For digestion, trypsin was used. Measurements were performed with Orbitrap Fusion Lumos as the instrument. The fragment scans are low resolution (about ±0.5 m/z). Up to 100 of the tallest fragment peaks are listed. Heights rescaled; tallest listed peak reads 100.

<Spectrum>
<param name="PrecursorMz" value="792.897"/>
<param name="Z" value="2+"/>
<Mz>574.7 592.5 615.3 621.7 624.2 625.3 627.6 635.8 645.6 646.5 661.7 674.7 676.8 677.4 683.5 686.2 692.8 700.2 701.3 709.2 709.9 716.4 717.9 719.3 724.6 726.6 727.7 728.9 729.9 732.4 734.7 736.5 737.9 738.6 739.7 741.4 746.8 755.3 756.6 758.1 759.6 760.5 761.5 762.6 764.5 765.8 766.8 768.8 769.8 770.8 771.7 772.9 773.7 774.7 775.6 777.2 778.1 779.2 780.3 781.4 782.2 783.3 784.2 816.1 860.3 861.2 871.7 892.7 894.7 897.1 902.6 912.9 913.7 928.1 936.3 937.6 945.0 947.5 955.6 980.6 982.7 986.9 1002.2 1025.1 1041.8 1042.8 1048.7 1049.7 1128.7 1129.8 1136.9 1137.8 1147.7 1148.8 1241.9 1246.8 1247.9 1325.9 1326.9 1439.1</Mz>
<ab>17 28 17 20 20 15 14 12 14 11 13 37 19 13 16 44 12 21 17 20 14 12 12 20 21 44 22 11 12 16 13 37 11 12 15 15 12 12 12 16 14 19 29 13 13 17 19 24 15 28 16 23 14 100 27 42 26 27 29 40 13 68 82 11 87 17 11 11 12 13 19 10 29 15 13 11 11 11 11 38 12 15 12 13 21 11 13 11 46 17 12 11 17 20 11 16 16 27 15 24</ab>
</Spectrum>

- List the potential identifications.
  LTELSKDDMYEIK
Estimated probability: 99%

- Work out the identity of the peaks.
  y5 (683.5) | y7 (913.7) | y8 (1041.8) | y9 (1128.7) | y10 (1241.9) | y11^2 (686.2) | y12^2 (736.5) | b8 (902.6) | b11 (1325.9) | prec-H2O^2 (784.2) | y8 isotope (1042.8) | y9 isotope (1129.8) | b11 isotope (1326.9)

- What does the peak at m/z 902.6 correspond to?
  Ion: b8. m/z: 902.6. Corresponds to the first 8 residues (LTELSKDD), charge 1+.

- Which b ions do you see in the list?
  b8 and b11.

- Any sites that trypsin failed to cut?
  1 missed: after K6.